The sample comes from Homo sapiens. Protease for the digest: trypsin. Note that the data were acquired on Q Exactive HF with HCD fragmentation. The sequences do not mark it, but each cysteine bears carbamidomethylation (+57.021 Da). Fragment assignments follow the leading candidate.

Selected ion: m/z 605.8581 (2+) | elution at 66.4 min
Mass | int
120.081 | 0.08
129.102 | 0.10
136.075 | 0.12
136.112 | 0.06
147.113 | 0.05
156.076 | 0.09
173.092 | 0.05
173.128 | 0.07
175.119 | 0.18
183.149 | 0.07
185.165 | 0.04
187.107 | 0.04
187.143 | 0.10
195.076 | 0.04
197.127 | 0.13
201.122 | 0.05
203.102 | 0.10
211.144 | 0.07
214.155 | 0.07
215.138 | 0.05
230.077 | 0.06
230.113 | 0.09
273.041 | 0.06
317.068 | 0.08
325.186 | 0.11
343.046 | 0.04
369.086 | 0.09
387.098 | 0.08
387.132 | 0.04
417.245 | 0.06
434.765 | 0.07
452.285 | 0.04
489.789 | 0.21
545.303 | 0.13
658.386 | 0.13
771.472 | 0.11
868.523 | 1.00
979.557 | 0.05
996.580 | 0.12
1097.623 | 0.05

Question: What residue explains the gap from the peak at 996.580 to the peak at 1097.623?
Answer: Gap of 101.043 observed, consistent with residue mass 101.048 for threonine (T).

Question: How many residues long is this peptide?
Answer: A total of 10 residues.

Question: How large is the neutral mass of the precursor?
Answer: It comes to 1209.702 Da, via (m/z − 1.00728) × 2.

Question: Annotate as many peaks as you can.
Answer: 175.119 -> y1+; 183.149 -> internal-PI-CO; 187.143 -> a2+; 197.127 -> b2-H2O+; 211.144 -> internal-PI; 215.138 -> b2+; 230.113 -> internal-TQ; 325.186 -> b3-H2O+; 417.245 -> y3+; 434.765 -> y7++; 452.285 -> internal-QPII; 489.789 -> y8-H2O++; 545.303 -> y4+; 658.386 -> y5+; 771.472 -> y6+; 868.523 -> y7+; 979.557 -> y8-NH3+; 996.580 -> y8+; 1097.623 -> y9+

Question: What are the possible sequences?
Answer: ITQPIIQIER (confidence 99%)

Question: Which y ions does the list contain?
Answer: y1, y3, y4, y5, y6, y7, y8 and y9.